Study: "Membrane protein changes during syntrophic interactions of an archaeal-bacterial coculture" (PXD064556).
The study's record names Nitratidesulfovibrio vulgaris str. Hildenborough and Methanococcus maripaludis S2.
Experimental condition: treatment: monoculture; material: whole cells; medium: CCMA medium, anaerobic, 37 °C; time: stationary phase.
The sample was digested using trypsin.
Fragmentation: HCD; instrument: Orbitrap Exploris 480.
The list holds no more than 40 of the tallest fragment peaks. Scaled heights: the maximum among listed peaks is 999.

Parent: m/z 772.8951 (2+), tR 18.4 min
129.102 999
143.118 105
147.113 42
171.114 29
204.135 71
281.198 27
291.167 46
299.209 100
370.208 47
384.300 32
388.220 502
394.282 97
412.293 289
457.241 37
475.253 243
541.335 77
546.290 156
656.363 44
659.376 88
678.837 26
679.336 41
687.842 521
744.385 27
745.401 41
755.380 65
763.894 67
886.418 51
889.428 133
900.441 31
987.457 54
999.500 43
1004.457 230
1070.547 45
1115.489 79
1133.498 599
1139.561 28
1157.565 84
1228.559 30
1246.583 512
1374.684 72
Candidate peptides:
  GIKIEDDDIASPSGK, confident, 99%
Molecular formula: C65H109N17O26
Calculated monoisotopic mass: 1543.7730 Da
Bonds covered: 13 of 14
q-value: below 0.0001
Source protein: Flagella accessory protein E (flaE, Q6LWN8)
Explained peaks:
129.102 999 y1-H2O+
143.118 105 a2+
147.113 42 y1+
171.114 29 b2+
204.135 71 y2+
281.198 27 b3-H2O+
291.167 46 y3+
299.209 100 b3+
370.208 47 y4-H2O+
384.300 32 a4+
388.220 502 y4+
394.282 97 b4-H2O+
412.293 289 b4+
457.241 37 y5-H2O+
475.253 243 y5+
541.335 77 b5+
546.290 156 y6+
656.363 44 b6+
659.376 88 y7+
678.837 26 y13-H2O++
679.336 41 y13-NH3++
687.842 521 y13++
744.385 27 y14++
745.401 41 none
755.380 65 none
763.894 67 p-H2O++
886.418 51 b8+
889.428 133 y9+
900.441 31 none
987.457 54 none
999.500 43 b9+
1004.457 230 y10+
1070.547 45 b10+
1115.489 79 y11-H2O+
1133.498 599 y11+
1139.561 28 b11-H2O+
1157.565 84 b11+
1228.559 30 none
1246.583 512 y12+
1374.684 72 y13+